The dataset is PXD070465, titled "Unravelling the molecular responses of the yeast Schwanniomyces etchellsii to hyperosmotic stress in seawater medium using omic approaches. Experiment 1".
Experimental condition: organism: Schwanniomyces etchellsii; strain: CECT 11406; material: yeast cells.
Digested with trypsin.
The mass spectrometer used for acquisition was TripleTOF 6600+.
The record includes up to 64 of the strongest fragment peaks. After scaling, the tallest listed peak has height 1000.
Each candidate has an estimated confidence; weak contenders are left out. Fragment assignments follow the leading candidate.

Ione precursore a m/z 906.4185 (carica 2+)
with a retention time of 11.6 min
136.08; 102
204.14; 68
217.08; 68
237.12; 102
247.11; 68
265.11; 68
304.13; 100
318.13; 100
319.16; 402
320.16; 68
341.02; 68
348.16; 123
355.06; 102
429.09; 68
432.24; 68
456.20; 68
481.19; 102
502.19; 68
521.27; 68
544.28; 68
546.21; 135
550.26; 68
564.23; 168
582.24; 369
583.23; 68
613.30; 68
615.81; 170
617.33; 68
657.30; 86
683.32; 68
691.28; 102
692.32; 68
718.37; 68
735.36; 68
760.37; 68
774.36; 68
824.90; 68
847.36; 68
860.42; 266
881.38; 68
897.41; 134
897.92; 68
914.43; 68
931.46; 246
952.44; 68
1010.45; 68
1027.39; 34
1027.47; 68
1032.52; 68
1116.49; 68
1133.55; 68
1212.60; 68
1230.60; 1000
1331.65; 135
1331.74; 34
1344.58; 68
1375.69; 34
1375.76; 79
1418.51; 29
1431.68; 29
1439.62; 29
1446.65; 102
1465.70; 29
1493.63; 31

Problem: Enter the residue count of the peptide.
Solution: Residue count: 17.

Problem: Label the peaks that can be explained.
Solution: 204.14 is y2, 319.16 is y3, 617.33 is y6, 860.42 is y8, 931.46 is y9, 1032.52 is y10, 1133.55 is y11, 1230.60 is y12, 615.81 is y12²⁺, 1331.65 is y13, 1446.65 is y14, 774.36 is y15²⁺, 824.90 is y16²⁺, 265.11 is b2, 481.19 is b4, 582.24 is b5, 881.38 is b8, 952.44 is b9, 914.43 is y9-NH3, 1212.60 is y12-H2O, 247.11 is b2-H2O, 348.16 is b3-H2O, 564.23 is b5-H2O, 237.12 is a2, 897.41 is prec-H2O²⁺, 897.92 is prec-NH3²⁺, 318.13 is internal-TTD

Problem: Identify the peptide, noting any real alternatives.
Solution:
- YTTDTPTTANENAIDGK: 0.99

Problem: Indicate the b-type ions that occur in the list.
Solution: b2, b4, b5, b8 and b9.